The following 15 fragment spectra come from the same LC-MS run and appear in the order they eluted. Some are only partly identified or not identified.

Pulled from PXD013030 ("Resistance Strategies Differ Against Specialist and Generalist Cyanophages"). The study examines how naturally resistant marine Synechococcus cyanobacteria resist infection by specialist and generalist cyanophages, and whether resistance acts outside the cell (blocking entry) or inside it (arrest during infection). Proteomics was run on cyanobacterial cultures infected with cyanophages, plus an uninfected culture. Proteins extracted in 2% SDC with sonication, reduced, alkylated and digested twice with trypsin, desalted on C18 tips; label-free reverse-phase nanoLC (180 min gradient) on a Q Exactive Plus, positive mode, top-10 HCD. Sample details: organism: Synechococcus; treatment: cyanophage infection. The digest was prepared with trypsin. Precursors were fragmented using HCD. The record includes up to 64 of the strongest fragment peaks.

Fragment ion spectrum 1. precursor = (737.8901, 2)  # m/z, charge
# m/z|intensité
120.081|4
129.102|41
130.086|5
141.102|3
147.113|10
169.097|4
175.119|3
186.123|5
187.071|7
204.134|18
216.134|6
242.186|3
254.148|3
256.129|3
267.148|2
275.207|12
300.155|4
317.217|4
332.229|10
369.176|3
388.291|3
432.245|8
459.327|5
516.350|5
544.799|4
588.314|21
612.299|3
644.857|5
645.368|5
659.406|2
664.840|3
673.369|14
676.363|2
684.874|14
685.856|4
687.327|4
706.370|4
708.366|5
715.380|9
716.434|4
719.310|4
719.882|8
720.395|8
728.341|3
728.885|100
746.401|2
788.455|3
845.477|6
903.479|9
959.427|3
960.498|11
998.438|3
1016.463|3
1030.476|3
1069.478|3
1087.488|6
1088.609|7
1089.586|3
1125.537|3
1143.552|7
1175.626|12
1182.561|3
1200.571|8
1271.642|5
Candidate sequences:
1. EGISKDE(cam)AEALKK (30%)
2. EGISK(cam)DEAEALKK (20%)
3. EGISKDEAE(cam)ALKK (15%)
4. EGISKD(cam)EAEALKK (10%)
5. anything else (25%)
Assigned peaks for the leading candidate:
129.102 → y1-H2O
130.086 → y1-NH3
147.113 → y1
187.071 → b2
216.134 → int SK
242.186 → int LK
275.207 → y2
300.155 → b3
369.176 → b4-H2O
388.291 → y3
459.327 → y4
544.799 → y9++
588.314 → y10++
612.299 → b6-H2O
644.857 → y11++
659.406 → y6
664.840 → b12++
673.369 → y12++
728.885 → parent-H2O++
845.477 → y7
960.498 → y8
998.438 → b9-H2O
1016.463 → b9
1069.478 → b10-H2O
1087.488 → b10
1175.626 → y10
1182.561 → b11-H2O
1200.571 → b11

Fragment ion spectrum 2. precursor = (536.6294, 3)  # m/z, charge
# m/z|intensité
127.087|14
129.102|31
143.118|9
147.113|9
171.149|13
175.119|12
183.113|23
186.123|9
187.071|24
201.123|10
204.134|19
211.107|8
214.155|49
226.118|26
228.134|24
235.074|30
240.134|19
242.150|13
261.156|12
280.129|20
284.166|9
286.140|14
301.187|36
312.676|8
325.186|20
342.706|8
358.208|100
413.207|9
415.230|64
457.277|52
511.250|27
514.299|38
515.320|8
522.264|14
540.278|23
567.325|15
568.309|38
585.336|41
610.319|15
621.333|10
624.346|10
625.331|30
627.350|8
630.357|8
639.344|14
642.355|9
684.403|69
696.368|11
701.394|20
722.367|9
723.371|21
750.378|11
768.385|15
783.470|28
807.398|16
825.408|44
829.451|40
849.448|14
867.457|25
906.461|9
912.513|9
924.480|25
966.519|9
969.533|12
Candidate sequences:
1. (cam)-EKPQVGEVVQVGPGK (25%)
2. EK(cam)PQVGEVVQVGPGK (10%)
3. E(cam)KPQVGEVVQVGPGK (10%)
4. anything else (55%)
Assigned peaks for the leading candidate:
129.102 → y1-H2O
147.113 → y1
186.123 → y2-H2O
187.071 → b1
204.134 → y2
226.118 → int PQ
228.134 → int QV
286.140 → int VGE
301.187 → y3
325.186 → int PQV
342.706 → y7++
358.208 → y4
413.207 → b7++
457.277 → y5
511.250 → int PQVGE
522.264 → b4-H2O
540.278 → b4
568.309 → y6-NH3
585.336 → y6
610.319 → int PQVGEV
621.333 → b5-H2O
639.344 → b5
684.403 → y7
696.368 → b6
783.470 → y8
807.398 → b7-H2O
825.408 → b7
906.461 → b8-H2O
912.513 → y9
924.480 → b8
969.533 → y10

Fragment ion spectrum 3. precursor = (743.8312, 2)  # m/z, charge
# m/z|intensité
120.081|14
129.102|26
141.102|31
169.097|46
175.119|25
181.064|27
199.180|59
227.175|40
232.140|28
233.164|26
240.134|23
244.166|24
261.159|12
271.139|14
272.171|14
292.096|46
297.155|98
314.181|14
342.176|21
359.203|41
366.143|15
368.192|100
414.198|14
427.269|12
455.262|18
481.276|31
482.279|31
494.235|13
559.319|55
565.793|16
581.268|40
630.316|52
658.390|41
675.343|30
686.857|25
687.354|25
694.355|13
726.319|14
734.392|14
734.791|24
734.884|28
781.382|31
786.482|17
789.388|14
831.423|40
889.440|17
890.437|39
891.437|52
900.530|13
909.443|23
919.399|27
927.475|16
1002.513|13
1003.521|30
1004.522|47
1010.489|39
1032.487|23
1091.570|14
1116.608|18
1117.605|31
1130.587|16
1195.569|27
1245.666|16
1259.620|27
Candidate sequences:
1. M(diox)QGQTQSISFDGR (85%)
2. anything else (15%)
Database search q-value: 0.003
Assigned peaks:
120.081 → F immonium
175.119 → y1
232.140 → y2
292.096 → b2
494.235 → y4
581.268 → y5
694.355 → y6
781.382 → y7
891.437 → y8-H2O
909.443 → y8
1010.489 → y9
1195.569 → y11

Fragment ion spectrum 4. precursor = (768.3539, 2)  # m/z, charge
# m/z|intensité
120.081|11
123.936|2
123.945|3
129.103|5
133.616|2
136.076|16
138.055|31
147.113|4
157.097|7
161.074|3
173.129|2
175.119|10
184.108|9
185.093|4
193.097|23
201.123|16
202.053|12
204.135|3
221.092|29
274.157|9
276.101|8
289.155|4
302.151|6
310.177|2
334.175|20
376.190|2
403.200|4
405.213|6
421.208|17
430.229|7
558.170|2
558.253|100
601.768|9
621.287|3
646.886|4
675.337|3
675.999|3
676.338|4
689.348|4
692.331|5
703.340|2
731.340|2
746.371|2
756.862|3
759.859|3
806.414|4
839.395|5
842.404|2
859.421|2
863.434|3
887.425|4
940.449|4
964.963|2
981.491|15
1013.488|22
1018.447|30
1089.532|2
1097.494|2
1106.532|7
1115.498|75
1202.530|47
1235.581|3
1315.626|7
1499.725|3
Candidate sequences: unidentified

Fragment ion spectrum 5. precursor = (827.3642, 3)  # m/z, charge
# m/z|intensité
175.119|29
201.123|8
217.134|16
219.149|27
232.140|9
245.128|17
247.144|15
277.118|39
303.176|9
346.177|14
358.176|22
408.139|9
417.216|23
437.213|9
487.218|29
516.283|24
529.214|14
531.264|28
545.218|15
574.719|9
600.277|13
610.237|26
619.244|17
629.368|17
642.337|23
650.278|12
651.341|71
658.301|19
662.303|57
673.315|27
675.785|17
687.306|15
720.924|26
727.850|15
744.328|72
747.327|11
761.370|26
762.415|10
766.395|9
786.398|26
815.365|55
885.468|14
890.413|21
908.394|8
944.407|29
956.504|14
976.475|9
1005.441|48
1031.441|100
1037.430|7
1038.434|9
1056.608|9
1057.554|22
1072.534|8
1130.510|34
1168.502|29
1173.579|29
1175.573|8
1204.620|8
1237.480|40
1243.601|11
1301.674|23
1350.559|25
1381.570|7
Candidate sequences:
1. KMETT(fo)QGDC(cam)SALVSEAGSYFDR (35%)
2. KMET(fo)TQGDC(cam)SALVSEAGSYFDR (35%)
3. K(fo)METTQGDC(cam)SALVSEAGSYFDR (10%)
4. KMETTQGDC(cam)S(fo)ALVSEAGSYFDR (5%)
5. anything else (15%)
Assigned peaks for the leading candidate:
175.119 → y1
437.213 → y3
574.719 → b10-H2O++
600.277 → y4
610.237 → b11-H2O++
619.244 → b11++
675.785 → b12++
687.306 → y5
744.328 → y6
747.327 → b6
815.365 → y7
944.407 → y8
1031.441 → y9
1130.510 → y10
1237.480 → b11
1243.601 → y11
1350.559 → b12

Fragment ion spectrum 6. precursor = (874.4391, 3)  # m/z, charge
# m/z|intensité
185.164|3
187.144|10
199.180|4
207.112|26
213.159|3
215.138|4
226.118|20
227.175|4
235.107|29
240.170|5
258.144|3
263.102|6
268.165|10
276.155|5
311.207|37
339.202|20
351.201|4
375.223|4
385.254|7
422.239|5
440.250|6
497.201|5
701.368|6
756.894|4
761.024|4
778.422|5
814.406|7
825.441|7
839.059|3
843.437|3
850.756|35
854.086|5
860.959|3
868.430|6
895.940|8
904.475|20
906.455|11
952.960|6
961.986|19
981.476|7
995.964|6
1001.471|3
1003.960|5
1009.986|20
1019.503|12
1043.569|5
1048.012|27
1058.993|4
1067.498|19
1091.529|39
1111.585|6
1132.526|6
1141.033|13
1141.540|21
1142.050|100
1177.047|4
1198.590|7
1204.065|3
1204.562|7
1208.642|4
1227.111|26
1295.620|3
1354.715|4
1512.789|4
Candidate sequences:
1. APGITSGN(deam)DSAPLRGDAYVTFGLGQR (90%)
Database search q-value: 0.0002
Assigned peaks:
187.144 → int IT-CO
207.112 → int AY-CO
215.138 → int IT
226.118 → b3
235.107 → int AY
268.165 → int PGI
311.207 → a4
339.202 → b4
422.239 → b5-H2O
440.250 → b5
778.422 → y7
825.441 → y15++
850.756 → y25+++
860.959 → y16++
868.430 → parent-H2O+++
904.475 → y17++
961.986 → y18++
1019.503 → y19++
1048.012 → y20++
1091.529 → y21++
1111.585 → y10
1142.050 → y22++
1198.590 → y23++
1227.111 → y24++

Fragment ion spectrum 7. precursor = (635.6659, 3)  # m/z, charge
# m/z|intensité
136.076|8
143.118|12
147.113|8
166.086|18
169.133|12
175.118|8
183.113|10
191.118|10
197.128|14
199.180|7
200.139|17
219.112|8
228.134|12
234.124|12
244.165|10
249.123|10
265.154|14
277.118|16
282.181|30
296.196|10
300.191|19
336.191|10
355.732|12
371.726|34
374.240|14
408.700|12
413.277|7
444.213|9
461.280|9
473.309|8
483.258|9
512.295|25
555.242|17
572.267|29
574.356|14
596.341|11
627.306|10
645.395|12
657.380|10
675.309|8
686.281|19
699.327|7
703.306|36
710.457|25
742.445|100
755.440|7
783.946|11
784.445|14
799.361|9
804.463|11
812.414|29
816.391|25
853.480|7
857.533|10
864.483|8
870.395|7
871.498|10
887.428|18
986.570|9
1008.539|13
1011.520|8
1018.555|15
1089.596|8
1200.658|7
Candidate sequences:
1. (cam)-LGTDAGMLAFEPATVNIK (70%)
2. anything else (30%)
Assigned peaks:
143.118 → a1
147.113 → y1
191.118 → int AF-CO
200.139 → a2
219.112 → int AF
228.134 → b2
249.123 → int FE-CO
277.118 → int FE
371.726 → y7++
374.240 → y3
444.213 → b4
473.309 → y4
483.258 → int PATVN
572.267 → b6
574.356 → y5
596.341 → int PATVNI
645.395 → y6
675.309 → a7
703.306 → b7
742.445 → y7
816.391 → b8
853.480 → y8-H2O
887.428 → b9
1018.555 → y9
1089.596 → y10

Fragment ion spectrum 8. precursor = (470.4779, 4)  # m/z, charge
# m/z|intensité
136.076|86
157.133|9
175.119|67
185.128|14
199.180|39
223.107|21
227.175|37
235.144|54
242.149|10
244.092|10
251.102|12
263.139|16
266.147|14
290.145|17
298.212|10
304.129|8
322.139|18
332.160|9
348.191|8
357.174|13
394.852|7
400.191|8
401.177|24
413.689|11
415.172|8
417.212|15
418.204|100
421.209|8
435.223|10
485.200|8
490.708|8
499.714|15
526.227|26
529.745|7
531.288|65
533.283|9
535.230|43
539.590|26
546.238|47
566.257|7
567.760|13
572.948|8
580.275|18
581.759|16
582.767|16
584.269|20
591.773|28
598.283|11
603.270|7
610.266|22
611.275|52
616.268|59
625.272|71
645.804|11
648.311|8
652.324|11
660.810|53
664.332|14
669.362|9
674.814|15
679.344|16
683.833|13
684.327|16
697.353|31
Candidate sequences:
1. YVSYALLAGDASVLQDR plus a calcium ion in place of two protons (+37.947 Da), site not determined (90%)
Assigned peaks:
136.076 → Y immonium
157.133 → int AL-CO
175.119 → y1
185.128 → int AL
199.180 → int LL-CO
223.107 → int SY-CO
227.175 → int LL
235.144 → a2
242.149 → int LQ
244.092 → int QD
251.102 → int SY
263.139 → b2
266.147 → y4++
290.145 → y2
298.212 → int ALL
304.129 → int SYA-H2O
322.139 → int SYA
332.160 → b3-H2O
348.191 → int YAL
357.174 → int LQD
400.191 → y3-H2O
401.177 → y3-NH3
418.204 → y3
421.209 → int VSYA
435.223 → int SYAL
490.708 → y9-H2O++
499.714 → y9++
526.227 → y10-H2O++
531.288 → y4
535.230 → y10++
566.257 → b5-H2O
582.767 → y11-H2O++
584.269 → b5
591.773 → y11++
648.311 → y12++
669.362 → a6
679.344 → b6-H2O
683.833 → y13++
697.353 → b6

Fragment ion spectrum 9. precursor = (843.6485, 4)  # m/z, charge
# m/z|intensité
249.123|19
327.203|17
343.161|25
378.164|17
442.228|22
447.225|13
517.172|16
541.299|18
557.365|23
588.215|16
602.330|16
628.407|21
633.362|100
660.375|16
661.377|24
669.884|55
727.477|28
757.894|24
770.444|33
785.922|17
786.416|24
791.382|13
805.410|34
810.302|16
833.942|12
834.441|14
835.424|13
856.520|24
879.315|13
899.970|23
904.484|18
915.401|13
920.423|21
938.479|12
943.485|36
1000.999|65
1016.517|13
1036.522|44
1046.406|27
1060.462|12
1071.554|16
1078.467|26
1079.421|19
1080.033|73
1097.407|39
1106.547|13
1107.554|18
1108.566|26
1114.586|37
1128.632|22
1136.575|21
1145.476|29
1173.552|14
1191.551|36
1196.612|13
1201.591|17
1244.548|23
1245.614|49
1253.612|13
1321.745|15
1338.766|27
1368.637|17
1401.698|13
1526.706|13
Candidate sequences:
1. DGM(ox)GGASFASAELSADSLDDRPAVQVGDPFLEK selected as M+3 (90%)
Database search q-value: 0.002
Assigned peaks:
327.203 → int VQV
633.362 → y5
785.922 → y14++
805.410 → y7
810.302 → b9
899.970 → y16++
904.484 → y8
943.485 → y17++
1000.999 → y18++
1036.522 → y19++
1079.421 → b12-H2O
1080.033 → y20++
1097.407 → b12
1114.586 → y10-NH3
1136.575 → y21++

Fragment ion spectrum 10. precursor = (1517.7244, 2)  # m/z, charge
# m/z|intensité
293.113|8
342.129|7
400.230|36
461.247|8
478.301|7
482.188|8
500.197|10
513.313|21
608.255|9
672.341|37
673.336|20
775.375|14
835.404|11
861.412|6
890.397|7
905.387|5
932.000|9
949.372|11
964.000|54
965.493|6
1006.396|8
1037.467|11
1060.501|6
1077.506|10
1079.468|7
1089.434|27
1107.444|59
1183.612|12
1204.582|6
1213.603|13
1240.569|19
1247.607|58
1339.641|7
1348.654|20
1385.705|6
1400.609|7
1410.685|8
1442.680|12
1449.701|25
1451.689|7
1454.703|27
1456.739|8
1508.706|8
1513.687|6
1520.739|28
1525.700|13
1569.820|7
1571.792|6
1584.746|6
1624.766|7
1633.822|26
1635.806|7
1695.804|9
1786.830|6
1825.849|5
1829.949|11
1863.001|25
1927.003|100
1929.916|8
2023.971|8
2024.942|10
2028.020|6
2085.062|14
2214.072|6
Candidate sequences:
1. YELSDPDEGTPPVLATTPIFDM(ox)DLPQR selected as M+1 (99%)
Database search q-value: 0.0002
Assigned peaks:
293.113 → b2
342.129 → int PDE
400.230 → y3
478.301 → int PPVLA
500.197 → int PDEGT
513.313 → y4
608.255 → b5
775.375 → y6
890.397 → y7
932.000 → y17-CH4SO++
949.372 → b8
964.000 → y17++
1006.396 → b9
1037.467 → y8
1089.434 → b10-H2O
1107.444 → b10
1183.612 → y10-CH4SO
1204.582 → y22-H2O++
1213.603 → y22++
1247.607 → y10
1348.654 → y11
1385.705 → y12-CH4SO
1400.609 → b13
1449.701 → y12
1456.739 → y13-CH4SO
1508.706 → parent-NH3++
1513.687 → b14
1520.739 → y13
1569.820 → y14-CH4SO
1584.746 → b15
1633.822 → y14
1786.830 → b17
1829.949 → y16
1863.001 → y17-CH4SO
1927.003 → y17
2085.062 → y19

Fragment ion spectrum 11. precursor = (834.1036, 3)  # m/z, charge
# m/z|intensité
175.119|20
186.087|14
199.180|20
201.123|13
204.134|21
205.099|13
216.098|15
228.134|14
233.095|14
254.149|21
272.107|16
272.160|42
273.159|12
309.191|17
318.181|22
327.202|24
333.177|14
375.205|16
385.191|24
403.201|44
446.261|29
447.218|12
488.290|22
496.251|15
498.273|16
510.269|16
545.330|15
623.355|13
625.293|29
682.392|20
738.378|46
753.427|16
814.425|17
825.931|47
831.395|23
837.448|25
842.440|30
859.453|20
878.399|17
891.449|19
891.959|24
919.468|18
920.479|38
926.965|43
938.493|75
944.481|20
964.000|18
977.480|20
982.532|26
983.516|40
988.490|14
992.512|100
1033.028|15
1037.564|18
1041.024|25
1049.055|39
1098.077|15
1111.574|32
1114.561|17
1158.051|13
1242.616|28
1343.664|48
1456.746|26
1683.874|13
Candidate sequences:
1. IGTMIGSGVGGLLTMETQAHVLEGK selected as M+1 (99%)
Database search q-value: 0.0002
Assigned peaks:
204.134 → y2
205.099 → int TM-CO
228.134 → int GGL
233.095 → int TM
254.149 → b3-H2O
272.160 → b3
327.202 → int VGGL
333.177 → y3
375.205 → a4
385.191 → b4-H2O
403.201 → b4
446.261 → y4
498.273 → b5-H2O
545.330 → y5
682.392 → y6
753.427 → y7
842.440 → y16++
920.479 → y18++
964.000 → y19++
982.532 → y9
983.516 → y20-H2O++
992.512 → y20++
1049.055 → y21++
1111.574 → y10
1242.616 → y11
1343.664 → y12
1456.746 → y13
1683.874 → y16

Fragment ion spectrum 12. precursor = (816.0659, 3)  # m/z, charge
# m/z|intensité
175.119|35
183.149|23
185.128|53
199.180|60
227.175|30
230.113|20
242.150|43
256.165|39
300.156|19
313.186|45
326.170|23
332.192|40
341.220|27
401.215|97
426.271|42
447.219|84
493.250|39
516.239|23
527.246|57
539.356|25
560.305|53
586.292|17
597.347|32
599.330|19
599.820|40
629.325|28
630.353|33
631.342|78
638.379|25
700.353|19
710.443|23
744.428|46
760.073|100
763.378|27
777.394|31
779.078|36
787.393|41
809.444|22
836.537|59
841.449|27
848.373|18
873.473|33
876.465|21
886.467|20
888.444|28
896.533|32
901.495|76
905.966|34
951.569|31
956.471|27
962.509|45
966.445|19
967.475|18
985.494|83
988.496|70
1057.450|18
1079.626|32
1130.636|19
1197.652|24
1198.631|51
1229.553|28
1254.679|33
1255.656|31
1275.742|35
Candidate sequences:
1. ALALDPEVM(ox)LFDEPTSALDPER selected as M+1 (99%)
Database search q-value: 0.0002
Assigned peaks:
175.119 → y1
185.128 → b2
256.165 → b3
300.156 → int ALD
326.170 → int LDP
401.215 → y3
493.250 → y9++
516.239 → y4
586.292 → int PEVM(ox)L
629.325 → y5
700.353 → y6
787.393 → y7
809.444 → b8
888.444 → y8
956.471 → b9
967.475 → y9-H2O
985.494 → y9
1229.553 → y11

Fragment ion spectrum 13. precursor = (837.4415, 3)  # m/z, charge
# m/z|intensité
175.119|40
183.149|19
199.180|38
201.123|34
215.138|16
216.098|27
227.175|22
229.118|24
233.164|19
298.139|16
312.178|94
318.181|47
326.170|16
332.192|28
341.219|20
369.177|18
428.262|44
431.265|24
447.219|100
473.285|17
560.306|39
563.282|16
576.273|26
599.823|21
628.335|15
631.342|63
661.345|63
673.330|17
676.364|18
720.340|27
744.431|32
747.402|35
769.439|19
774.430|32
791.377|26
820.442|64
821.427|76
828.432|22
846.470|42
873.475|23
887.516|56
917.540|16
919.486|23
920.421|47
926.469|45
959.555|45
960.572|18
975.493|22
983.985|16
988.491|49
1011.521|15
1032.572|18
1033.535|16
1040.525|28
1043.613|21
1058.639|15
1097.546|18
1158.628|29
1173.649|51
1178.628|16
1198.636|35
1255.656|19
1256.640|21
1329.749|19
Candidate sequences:
1. GLFIIDPDGVIM(ox)H(ox)STINNLPVGR (35%)
2. anything else (65%)
Assigned peaks:
175.119 → y1
318.181 → b3
428.262 → y4
431.265 → b4
769.439 → y7
926.469 → y17++
983.985 → y18++
1040.525 → y19++
1255.656 → parent++

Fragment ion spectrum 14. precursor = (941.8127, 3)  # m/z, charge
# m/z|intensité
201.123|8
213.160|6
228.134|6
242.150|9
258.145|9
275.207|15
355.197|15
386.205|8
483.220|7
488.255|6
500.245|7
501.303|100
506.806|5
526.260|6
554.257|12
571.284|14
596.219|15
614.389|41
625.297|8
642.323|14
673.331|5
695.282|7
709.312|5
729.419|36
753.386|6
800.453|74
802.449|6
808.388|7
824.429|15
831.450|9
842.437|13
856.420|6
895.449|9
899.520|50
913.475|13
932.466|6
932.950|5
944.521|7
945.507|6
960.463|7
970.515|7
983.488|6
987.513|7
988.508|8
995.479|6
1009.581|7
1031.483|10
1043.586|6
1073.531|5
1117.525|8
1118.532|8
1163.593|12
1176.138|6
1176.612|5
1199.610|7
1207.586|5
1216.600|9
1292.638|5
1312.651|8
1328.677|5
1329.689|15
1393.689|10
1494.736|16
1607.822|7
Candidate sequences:
1. SGLQNAASIAGM(ox)VLTTEC(triox)IVADLPEKK (90%)
Assigned peaks:
201.123 → int SI
213.160 → int VL
242.150 → y4-H2O++
258.145 → b3
275.207 → y2
355.197 → int PEK
386.205 → b4
483.220 → b5-NH3
500.245 → b5
501.303 → y4
506.806 → y9++
554.257 → b6-NH3
571.284 → b6
614.389 → y5
625.297 → b7-NH3
642.323 → b7
729.419 → y6
800.453 → y7
824.429 → b9-H2O
842.437 → b9
899.520 → y8
913.475 → b10
1117.525 → b12
1118.532 → b12 iso1
1163.593 → y10
1216.600 → b13
1292.638 → y11
1312.651 → b14-NH3
1329.689 → b14
1393.689 → y12
1494.736 → y13
1607.822 → y14

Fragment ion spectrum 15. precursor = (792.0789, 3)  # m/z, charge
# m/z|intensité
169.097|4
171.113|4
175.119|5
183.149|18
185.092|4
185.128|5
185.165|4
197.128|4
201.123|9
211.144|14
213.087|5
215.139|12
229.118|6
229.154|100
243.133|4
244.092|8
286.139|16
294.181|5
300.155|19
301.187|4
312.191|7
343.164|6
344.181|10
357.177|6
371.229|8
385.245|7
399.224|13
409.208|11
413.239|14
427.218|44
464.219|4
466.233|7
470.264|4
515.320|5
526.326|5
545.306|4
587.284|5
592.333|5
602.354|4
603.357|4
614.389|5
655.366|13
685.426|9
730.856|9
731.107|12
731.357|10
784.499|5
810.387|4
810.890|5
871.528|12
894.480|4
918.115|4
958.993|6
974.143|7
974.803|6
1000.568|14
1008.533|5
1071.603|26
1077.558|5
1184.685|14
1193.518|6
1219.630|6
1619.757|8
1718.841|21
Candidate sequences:
1. LADLIEQAVEHPDMGVPLTDPI selected as M+1 (90%)
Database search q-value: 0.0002
Assigned peaks:
185.128 → b2
211.144 → y2-H2O
229.154 → y2
294.181 → int PLT-H2O
300.155 → b3
312.191 → int PLT
344.181 → y3
385.245 → a4
413.239 → b4
427.218 → y4-H2O
526.326 → b5
655.366 → b6
810.387 → b15++
810.890 → b15++ iso1
1219.630 → b11
1619.757 → b15
1718.841 → b16